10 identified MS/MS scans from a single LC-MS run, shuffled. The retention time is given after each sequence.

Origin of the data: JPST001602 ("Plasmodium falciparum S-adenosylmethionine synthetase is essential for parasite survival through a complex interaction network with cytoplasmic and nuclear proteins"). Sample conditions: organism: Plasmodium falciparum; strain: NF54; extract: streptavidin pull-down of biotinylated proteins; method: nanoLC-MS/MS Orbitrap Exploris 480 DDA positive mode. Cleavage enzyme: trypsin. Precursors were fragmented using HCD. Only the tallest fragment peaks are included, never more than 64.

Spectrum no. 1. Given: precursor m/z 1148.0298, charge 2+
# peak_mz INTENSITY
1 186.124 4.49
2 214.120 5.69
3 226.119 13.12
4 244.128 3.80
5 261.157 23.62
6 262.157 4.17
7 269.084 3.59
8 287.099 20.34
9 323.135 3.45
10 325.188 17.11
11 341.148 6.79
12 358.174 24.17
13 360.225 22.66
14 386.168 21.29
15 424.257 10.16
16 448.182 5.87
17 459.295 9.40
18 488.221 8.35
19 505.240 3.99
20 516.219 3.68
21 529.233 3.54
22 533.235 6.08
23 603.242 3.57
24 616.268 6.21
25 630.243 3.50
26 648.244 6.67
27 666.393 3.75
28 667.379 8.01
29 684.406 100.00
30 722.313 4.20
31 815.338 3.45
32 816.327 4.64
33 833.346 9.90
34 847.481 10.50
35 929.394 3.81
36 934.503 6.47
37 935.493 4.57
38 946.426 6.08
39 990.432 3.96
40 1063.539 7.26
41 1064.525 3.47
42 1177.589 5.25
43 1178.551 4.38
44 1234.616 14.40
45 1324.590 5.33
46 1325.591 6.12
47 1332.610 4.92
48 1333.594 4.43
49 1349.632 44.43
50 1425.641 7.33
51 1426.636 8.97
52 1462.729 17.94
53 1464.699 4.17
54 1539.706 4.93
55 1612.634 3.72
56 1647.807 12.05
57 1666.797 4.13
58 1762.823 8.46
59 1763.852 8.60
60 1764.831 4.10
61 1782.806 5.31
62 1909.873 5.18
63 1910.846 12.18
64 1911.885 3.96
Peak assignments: 186.124 int. NV-28; 214.120 int. NV; 226.119 int. PQ; 244.128 y2-17; 261.157 y2; 269.084 b3-18; 287.099 b3; 325.188 int. PQV; 358.174 a4; 360.225 y3; 386.168 b4; 424.257 int. PQVV; 448.182 int. FDGQ; 459.295 y4; 505.240 a5; 533.235 b5; 667.379 y6-17; 684.406 y6; 815.338 b8-18; 816.327 b8-17; 833.346 b8; 847.481 y7; 929.394 b9-17; 934.503 y8; 946.426 b9; 1063.539 y9; 1177.589 y10; 1234.616 y11; 1332.610 y12-17; 1349.632 y12; 1462.729 y13; 1647.807 y15; 1762.823 y16; 1909.873 y17
Rank 1: GDNVFDGQIN[Deamidated]GNESYPQVVNK
Estimated confidence: confident
RT (min): 28.6

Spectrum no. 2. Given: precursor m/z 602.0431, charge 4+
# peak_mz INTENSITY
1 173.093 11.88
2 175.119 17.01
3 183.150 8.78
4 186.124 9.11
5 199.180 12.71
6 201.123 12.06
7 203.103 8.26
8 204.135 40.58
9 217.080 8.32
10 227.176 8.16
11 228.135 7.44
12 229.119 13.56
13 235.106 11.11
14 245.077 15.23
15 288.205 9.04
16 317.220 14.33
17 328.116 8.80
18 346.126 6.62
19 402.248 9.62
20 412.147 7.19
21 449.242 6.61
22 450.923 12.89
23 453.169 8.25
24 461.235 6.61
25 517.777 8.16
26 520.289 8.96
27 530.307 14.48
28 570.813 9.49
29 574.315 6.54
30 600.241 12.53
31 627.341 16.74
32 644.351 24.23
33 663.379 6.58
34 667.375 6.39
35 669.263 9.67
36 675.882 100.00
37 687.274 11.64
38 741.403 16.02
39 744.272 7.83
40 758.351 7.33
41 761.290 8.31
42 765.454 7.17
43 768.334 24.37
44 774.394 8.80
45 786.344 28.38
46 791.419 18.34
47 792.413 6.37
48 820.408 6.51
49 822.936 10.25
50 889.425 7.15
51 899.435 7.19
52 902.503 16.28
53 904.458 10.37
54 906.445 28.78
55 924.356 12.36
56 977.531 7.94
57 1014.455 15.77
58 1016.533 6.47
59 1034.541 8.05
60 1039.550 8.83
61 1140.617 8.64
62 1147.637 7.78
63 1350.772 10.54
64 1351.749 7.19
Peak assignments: 173.093 b2; 186.124 y2-18; 204.135 y2; 317.220 y3; 328.116 int. TDE-18; 346.126 int. TDE; 449.242 int. YATL; 450.923 y12^3+; 520.289 y9^2+; 570.813 y10^2+; 667.375 y12-17^2+; 675.882 y12^2+; 741.403 y13^2+; 744.272 b7-17; 761.290 b7; 765.454 y7; 822.936 y14^2+; 902.503 y8; 924.356 b8; 1140.617 y10; 1350.772 y12
Rank 1: ATDETENYMPLTHHYATLLGK
Estimated confidence: confident
RT (min): 31.2

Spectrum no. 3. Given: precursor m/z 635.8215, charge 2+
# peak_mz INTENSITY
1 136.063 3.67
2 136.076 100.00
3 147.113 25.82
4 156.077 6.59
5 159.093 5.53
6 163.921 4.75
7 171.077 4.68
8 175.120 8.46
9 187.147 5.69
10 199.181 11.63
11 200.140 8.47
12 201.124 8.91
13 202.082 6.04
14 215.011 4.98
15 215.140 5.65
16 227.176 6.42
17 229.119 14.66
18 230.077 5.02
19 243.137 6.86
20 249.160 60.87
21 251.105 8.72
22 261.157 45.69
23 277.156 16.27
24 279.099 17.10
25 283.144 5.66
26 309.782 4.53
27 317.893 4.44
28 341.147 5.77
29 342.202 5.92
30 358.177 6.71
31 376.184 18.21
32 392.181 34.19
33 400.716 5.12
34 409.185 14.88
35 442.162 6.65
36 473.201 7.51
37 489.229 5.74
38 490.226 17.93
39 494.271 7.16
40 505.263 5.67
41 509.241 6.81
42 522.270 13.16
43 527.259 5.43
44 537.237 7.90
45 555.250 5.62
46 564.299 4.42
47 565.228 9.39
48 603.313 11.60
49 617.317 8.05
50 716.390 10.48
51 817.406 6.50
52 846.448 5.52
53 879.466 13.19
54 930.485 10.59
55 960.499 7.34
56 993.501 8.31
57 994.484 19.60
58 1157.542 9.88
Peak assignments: 136.076 Imm-Y; 147.113 y1; 199.181 int. LI-28; 202.082 int. NN[Deamidated]-28; 227.176 int. LI; 230.077 int. NN[Deamidated]; 249.160 a2; 251.105 int. YD-28; 261.157 y2; 277.156 b2; 279.099 int. YD; 376.184 y3; 392.181 b3; 442.162 int. YDY; 473.201 y4-17; 489.229 y8-17^2+; 490.226 y4; 537.237 b4-18; 555.250 b4; 603.313 y5; 716.390 y6; 879.466 y7; 994.484 y8; 1157.542 y9
Rank 1: IYDYLINN[Deamidated]NK
Estimated confidence: fairly confident
Other contenders: IYDYLINNN[Deamidated]K (doubtful)
RT (min): 26.8

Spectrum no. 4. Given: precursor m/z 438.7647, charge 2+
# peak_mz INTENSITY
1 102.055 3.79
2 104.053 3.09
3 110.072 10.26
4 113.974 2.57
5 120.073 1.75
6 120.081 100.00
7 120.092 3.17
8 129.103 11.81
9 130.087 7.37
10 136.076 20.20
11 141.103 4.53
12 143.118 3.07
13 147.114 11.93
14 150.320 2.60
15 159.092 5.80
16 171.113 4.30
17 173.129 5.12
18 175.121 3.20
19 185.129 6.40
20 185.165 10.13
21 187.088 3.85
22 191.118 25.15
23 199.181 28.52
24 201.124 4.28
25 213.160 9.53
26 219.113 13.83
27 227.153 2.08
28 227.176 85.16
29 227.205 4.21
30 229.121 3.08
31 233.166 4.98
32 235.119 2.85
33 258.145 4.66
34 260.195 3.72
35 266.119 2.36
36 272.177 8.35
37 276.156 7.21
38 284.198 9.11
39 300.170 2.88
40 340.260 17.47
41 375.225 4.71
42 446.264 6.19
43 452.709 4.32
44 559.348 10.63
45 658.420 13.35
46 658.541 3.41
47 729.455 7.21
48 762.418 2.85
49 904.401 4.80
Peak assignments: 102.055 Imm-E; 120.081 Imm-F; 129.103 y1-18; 130.087 y1-17; 143.118 int. AV-28; 147.114 y1; 171.113 int. AV; 185.129 int. LA; 185.165 int. VL-28; 191.118 a2; 201.124 int. VE-28; 213.160 int. VL; 219.113 b2; 229.121 int. VE; 258.145 y2-18; 276.156 y2; 284.198 int. AVL; 300.170 b3-18; 375.225 y3; 446.264 y4; 559.348 y5; 658.420 y6; 729.455 y7
Rank 1: FAVLAVEK
Estimated confidence: confident
RT (min): 28.0

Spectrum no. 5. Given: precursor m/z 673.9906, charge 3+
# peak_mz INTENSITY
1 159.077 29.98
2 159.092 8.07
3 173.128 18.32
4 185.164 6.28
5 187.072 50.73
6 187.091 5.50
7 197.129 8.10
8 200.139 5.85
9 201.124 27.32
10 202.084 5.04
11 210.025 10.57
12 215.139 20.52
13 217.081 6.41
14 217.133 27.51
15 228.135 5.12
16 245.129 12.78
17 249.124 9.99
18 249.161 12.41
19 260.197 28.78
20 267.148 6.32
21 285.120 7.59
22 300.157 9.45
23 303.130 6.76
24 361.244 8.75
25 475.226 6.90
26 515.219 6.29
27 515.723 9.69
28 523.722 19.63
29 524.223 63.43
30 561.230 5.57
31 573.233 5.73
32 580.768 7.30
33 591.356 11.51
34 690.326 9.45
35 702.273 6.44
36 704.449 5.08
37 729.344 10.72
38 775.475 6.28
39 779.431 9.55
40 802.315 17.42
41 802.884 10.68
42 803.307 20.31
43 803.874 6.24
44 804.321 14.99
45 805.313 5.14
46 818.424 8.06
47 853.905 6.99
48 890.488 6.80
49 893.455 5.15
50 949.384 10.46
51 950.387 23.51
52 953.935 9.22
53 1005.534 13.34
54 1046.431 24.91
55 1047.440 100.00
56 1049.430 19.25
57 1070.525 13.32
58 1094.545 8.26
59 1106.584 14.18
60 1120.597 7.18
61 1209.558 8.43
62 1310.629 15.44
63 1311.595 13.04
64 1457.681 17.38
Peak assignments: 173.128 a2; 201.124 b2; 260.197 y2; 690.326 y6; 729.344 y12^2+; 802.884 y13^2+; 818.424 y7; 953.935 y16^2+; 1094.545 y9; 1209.558 y10; 1310.629 y11; 1457.681 y12
Rank 1: ISNTFFTDFEKGEEDLK
Estimated confidence: confident
RT (min): 34.2

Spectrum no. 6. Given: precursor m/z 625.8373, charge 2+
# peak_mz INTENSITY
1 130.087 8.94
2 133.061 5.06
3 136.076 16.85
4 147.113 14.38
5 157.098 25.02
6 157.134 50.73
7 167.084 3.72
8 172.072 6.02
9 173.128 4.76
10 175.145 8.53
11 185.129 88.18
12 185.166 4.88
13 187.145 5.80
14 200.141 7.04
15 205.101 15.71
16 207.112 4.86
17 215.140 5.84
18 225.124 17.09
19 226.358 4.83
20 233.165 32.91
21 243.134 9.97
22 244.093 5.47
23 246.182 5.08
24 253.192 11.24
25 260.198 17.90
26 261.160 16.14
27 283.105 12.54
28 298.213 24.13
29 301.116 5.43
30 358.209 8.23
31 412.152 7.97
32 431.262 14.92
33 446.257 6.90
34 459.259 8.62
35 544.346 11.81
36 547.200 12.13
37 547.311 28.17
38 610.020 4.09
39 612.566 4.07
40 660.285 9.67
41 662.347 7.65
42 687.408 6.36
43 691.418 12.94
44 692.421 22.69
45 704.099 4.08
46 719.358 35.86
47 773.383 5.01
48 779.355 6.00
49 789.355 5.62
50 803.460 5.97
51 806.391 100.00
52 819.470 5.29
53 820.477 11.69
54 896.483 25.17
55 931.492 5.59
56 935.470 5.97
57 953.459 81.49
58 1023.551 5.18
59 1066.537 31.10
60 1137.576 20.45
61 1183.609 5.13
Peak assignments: 130.087 y1-17; 147.113 y1; 157.134 a2; 185.129 b2; 215.140 int. EI-28; 225.124 int. EI-18; 233.165 int. LF-28; 243.134 int. EI; 260.198 y2; 261.160 int. LF; 298.213 b3; 446.257 y4; 547.311 y5; 719.358 y7; 789.355 y8-17; 806.391 y8; 953.459 y9; 1066.537 y10; 1137.576 y11
Rank 1: LALFSGDTGEIK
Estimated confidence: confident
RT (min): 31.2

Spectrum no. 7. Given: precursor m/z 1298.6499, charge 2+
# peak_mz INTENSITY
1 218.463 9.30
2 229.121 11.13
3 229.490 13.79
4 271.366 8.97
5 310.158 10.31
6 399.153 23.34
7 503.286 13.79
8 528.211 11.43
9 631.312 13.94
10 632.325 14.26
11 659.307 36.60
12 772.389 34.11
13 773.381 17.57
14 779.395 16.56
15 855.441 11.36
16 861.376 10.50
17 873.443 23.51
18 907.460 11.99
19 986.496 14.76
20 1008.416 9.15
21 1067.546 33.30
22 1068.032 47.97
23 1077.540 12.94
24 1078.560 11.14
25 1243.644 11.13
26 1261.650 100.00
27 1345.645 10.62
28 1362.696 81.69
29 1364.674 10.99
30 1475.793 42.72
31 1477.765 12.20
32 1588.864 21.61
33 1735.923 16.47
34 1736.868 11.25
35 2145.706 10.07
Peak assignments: 229.121 b2; 399.153 int. PN[Deamidated]GE; 503.286 y4; 632.325 y5; 659.307 int. PN[Deamidated]GEFL; 779.395 y6; 861.376 b8; 907.460 y7; 1008.416 b9; 1067.546 y19^2+; 1077.540 y9; 1243.644 y11-18; 1261.650 y11; 1345.645 y12-17; 1362.696 y12; 1475.793 y13; 1588.864 y14; 1735.923 y15
Rank 1: IDFSPN[Deamidated]GEFLITPSGIQFEQVEK
Estimated confidence: fairly confident
RT (min): 42.3

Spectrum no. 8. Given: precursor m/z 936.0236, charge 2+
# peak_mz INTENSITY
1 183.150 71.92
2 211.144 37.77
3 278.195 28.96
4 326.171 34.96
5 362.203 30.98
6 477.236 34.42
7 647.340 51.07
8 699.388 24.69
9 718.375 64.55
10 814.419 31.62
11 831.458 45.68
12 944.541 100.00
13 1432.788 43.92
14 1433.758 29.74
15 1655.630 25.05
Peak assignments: 183.150 int. PL-28; 211.144 int. PL; 326.171 b3; 362.203 y3; 477.236 y4; 647.340 y6; 699.388 int. PLFNNI; 718.375 y7; 814.419 b7; 831.458 y8; 944.541 y9; 1432.788 y13
Rank 1: IDPLFNNIIIAGIN[Deamidated]SQK
Estimated confidence: confident
RT (min): 43.3

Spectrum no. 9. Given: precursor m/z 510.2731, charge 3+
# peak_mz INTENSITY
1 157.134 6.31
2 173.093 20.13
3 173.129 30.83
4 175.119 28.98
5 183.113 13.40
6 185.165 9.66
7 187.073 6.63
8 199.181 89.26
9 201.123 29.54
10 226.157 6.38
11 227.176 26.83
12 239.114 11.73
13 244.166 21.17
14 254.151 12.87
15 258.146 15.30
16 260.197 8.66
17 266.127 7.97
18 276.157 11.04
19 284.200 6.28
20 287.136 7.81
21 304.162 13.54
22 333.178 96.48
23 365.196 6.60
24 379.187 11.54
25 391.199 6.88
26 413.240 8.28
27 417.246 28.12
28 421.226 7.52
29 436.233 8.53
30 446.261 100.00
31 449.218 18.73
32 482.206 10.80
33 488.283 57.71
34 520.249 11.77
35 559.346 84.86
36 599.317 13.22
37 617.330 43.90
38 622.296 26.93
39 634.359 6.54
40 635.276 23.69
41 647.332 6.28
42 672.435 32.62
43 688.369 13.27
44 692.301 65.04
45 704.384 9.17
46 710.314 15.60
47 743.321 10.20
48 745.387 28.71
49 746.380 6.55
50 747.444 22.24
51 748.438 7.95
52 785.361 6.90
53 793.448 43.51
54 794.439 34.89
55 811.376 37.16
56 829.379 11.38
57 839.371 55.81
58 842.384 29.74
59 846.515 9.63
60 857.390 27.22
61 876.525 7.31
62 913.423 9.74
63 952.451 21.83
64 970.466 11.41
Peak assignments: 187.073 int. AD; 199.181 int. LL-28; 201.123 a2; 227.176 int. LL; 239.114 int. TH; 258.146 y2-18; 276.157 y2; 284.200 int. LIG; 333.178 y3; 413.240 int. LIGE; 446.261 y4; 449.218 b4-18; 520.249 b5-18; 559.346 y5; 635.276 b6-18; 672.435 y6; 692.301 b7-18; 710.314 b7; 839.371 b8-18; 857.390 b8; 876.525 y8; 952.451 b9-18; 970.466 b9
Rank 1: EVTHADGFLLIGEK
Estimated confidence: confident
RT (min): 31.1

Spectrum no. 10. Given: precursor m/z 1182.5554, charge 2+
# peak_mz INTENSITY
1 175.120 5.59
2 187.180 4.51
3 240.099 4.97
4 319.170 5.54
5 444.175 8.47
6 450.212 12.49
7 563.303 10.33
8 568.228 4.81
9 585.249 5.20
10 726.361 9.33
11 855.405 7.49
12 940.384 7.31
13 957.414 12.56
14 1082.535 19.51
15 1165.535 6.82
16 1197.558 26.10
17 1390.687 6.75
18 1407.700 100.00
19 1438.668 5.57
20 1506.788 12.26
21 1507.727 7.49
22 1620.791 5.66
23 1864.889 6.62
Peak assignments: 175.120 y1; 319.170 y3; 450.212 y4; 563.303 y5; 726.361 y6; 855.405 y7; 940.384 b8-17; 957.414 b8; 1082.535 y9; 1197.558 y10; 1390.687 y12-17; 1407.700 y12; 1506.788 y13; 1620.791 y14
Rank 1: GWEQNENVPLN[Deamidated]NIEYIMSGR
Estimated confidence: confident
RT (min): 36.5